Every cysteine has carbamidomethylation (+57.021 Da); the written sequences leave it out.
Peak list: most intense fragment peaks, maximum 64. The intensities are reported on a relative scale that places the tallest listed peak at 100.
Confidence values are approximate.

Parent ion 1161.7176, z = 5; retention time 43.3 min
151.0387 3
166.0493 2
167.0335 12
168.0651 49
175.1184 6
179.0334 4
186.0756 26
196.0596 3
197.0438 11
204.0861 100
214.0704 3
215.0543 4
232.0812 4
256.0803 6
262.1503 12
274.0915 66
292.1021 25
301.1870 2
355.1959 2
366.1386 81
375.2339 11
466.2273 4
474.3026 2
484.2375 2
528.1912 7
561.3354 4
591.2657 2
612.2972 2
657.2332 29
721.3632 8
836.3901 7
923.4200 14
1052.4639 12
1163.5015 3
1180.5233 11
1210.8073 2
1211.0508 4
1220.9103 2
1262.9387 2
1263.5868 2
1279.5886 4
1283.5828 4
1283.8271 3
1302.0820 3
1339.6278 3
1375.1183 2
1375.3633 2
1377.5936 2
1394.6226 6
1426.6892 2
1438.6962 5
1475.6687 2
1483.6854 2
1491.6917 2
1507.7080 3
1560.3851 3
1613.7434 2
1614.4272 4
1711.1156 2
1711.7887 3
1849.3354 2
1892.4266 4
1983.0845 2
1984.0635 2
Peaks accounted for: y1+ +R = 175.1184; y2+ +S = 262.1503; y3+ +L = 375.2339; y4+ +V = 474.3026; y5+ +S = 561.3354; y6+ +C = 721.3632; y7+ +D = 836.3901; y8+ +S = 923.4200; y9+ +E = 1052.4639; y10+ +Q = 1180.5233; y11+ +V = 1279.5886; y12+ +D = 1394.6226; y13+ +L = 1507.7080; y10-NH3+ = 1163.5015; y12-NH3+ = 1377.5936; HexNAc-2H2O oxonium = 168.0651; HexNAc-H2O oxonium = 186.0756; HexNAc oxonium = 204.0861; HexHexNAc oxonium = 366.1386; Hex2HexNAc oxonium = 528.1912; Y5+++ = 1491.6917; Y1++ = 1892.4266
Hits:
  IADAHLDRVENTTVYYLVLDVQESDCSVLSR plus an N-glycan near 2223 Da; its composition is open, taking the precursor as the M+1 isotope peak 90%
Precursor neutral mass: 5803.552 Da

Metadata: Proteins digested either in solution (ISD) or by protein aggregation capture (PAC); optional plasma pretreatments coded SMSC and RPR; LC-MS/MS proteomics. The peptides result from digestion with trypsin. Ions fragmented via HCD.